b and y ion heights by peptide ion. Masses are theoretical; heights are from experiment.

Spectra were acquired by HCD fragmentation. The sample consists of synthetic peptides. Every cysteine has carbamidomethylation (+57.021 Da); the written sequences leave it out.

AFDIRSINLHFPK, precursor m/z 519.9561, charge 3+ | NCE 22
147.113[1] [y1]
219.113[15] [b2]
244.166[4] [y2]
264.650[1] [y4(2+)]
321.192[1] [y5(2+)]
334.140[5] [b3]
378.214[2] [y6(2+)]
391.234[3] [y3]
459.246[1] [b8(2+)]
515.788[2] [b9(2+)]
528.293[4] [y4]
556.322[4] [y9(2+)]
584.317[4] [b10(2+)]
612.864[18] [y10(2+)]
641.377[2] [y5]
657.851[5] [b11(2+)]
670.378[100] [y11(2+)]
706.378[2] [b12(2+)]
743.912[16] [y12(2+)]
755.420[5] [y6]
917.484[2] [b8]
1030.568[1] [b9]

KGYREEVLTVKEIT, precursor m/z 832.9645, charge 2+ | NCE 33
120.066[4] [y1]
233.150[3] [y2]
431.725[3] [b7(2+)]
488.267[7] [b8(2+)]
490.287[13] [y4]
505.288[3] [b4]
538.790[26] [b9(2+)]
588.325[16] [b10(2+)]
589.356[2] [y5]
634.331[2] [b5]
652.372[20] [b11(2+)]
716.893[100] [b12(2+)]
763.373[7] [b6]
773.435[34] [b13(2+)]
862.442[9] [b7]
975.526[15] [b8]
1076.573[13] [b9]
1175.642[27] [b10]
1303.737[5] [b11]
1432.779[1] [b12]

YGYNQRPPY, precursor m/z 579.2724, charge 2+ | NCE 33
182.081[1] [y1]
221.092[29] [b2]
279.134[22] [y2]
376.187[56] [y3]
384.155[7] [b3]
387.698[3] [y6(2+)]
391.683[3] [b6(2+)]
440.209[5] [b7(2+)]
469.230[3] [y7(2+)]
488.735[2] [b8(2+)]
498.198[4] [b4]
532.288[39] [y4]
626.257[2] [b5]
660.346[46] [y5]
774.389[100] [y6]
782.358[20] [b6]
879.411[2] [b7]
937.453[35] [y7]
994.474[84] [y8]

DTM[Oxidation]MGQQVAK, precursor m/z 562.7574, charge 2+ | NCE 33
147.113[35] [y1]
217.082[15] [b2]
218.150[41] [y2]
317.218[20] [y3]
364.117[29] [b3]
445.277[14] [y4]
454.720[7] [y8(2+)]
495.158[2] [b4]
505.244[2] [y9(2+)]
552.179[2] [b5]
573.336[7] [y5]
630.357[100] [y6]
761.397[86] [y7]
808.296[2] [b7]
908.433[18] [y8]

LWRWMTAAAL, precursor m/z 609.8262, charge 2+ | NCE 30
132.102[46] [y1]
203.139[73] [y2]
274.176[7] [y3]
300.171[3] [b2]
345.213[2] [y4]
437.723[8] [b6(2+)]
456.272[9] [b3]
473.242[18] [b7(2+)]
508.760[17] [b8(2+)]
544.279[3] [b9(2+)]
642.351[5] [b4]
773.392[13] [b5]
874.439[12] [b6]
919.482[8] [y8]
945.476[43] [b7]
1016.513[100] [b8]
1087.551[46] [b9]
1105.561[3] [y9]

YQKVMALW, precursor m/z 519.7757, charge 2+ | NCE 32
205.097[100] [y1]
292.129[24] [b2]
318.181[22] [y2]
420.224[5] [b3]
519.293[19] [b4]
520.259[13] [y4]
650.333[8] [b5]
721.370[31] [b6]
747.422[19] [y6]
834.454[23] [b7]

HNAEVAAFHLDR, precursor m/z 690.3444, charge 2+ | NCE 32
175.119[81] [y1]
252.109[100] [b2]
323.146[20] [b3]
403.230[59] [y3]
452.189[23] [b4]
540.289[16] [y4]
551.257[10] [b5]
621.815[10] [y11(2+)]
622.294[11] [b6]
687.357[24] [y5]
693.331[8] [b7]
758.394[28] [y6]
829.432[61] [y7]
840.400[9] [b8]
928.500[45] [y8]
977.459[6] [b9]
1057.542[45] [y9]
1128.580[95] [y10]
1242.623[80] [y11]

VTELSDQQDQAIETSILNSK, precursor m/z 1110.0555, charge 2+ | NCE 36
147.113[22] [y1]
201.123[49] [b2]
234.145[62] [y2]
330.166[54] [b3]
348.188[91] [y3]
443.250[18] [b4]
461.272[100] [y4]
530.282[6] [b5]
574.356[26] [y5]
645.309[6] [b6]
661.388[42] [y6]
762.436[50] [y7]
891.478[55] [y8]
1004.562[24] [y9]
1016.453[8] [b9]
1075.599[14] [y10]
1318.685[13] [y12]

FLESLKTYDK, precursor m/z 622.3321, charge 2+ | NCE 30
147.113[18] [y1]
261.160[50] [b2]
262.140[10] [y2]
390.202[9] [b3]
425.203[6] [y3]
427.735[5] [y7(2+)]
477.234[5] [b4]
492.256[24] [y8(2+)]
526.251[19] [y4]
548.798[36] [y9(2+)]
590.318[3] [b5]
654.346[16] [y5]
767.430[12] [y6]
854.462[45] [y7]
982.524[1] [b8]
983.504[100] [y8]
1096.589[12] [y9]
1097.551[11] [b9]

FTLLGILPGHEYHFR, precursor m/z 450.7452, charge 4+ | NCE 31
175.119[5] [y1]
249.123[5] [b2]
322.187[6] [y2]
348.167[18] [y8(3+)]
362.207[2] [b3]
444.709[30] [y6(2+)]
459.246[7] [y3]
473.220[23] [y7(2+)]
521.746[100] [y8(2+)]
532.313[8] [b5]
578.288[12] [y9(2+)]
622.310[17] [y4]
645.397[3] [b6]
663.341[8] [y11(2+)]
719.883[3] [y12(2+)]
751.352[21] [y5]
888.411[5] [y6]
945.433[8] [y7]
1042.485[11] [y8]

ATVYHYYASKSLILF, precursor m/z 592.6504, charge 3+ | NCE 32
166.086[100] [y1]
173.092[17] [b2]
272.160[3] [b3]
279.170[30] [y2]
435.224[1] [b4]
572.283[12] [b5]
636.306[11] [b11(2+)]
671.364[5] [y11(2+)]
692.848[15] [b12(2+)]
749.390[5] [b13(2+)]
752.895[1] [y12(2+)]
807.497[3] [y7]
852.953[1] [y14(2+)]
878.535[3] [y8]
898.409[12] [b7]
969.446[17] [b8]
1041.598[2] [y9]
1056.479[11] [b9]
1184.573[4] [b10]
1204.661[2] [y10]
1271.605[1] [b11]

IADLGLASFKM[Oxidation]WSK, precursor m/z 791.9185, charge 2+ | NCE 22
147.113[33] [y1]
234.145[17] [y2]
300.155[50] [b3]
413.239[17] [b4]
420.224[17] [y3]
470.261[50] [b5]
567.260[17] [y4]
583.345[33] [b6]
642.344[100] [y11(2+)]
654.382[33] [b7]
695.354[17] [y5]
699.858[67] [y12(2+)]
735.376[33] [y13(2+)]
842.423[33] [y6]
929.455[67] [y7]
1000.492[67] [y8]
1170.598[50] [y10]

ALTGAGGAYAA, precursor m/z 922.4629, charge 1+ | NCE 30
286.176[18] [b3]
343.198[26] [b4]
414.235[48] [b5]
471.256[22] [b6]
528.278[62] [b7]
599.315[100] [b8]
762.378[48] [b9]
833.415[26] [b10]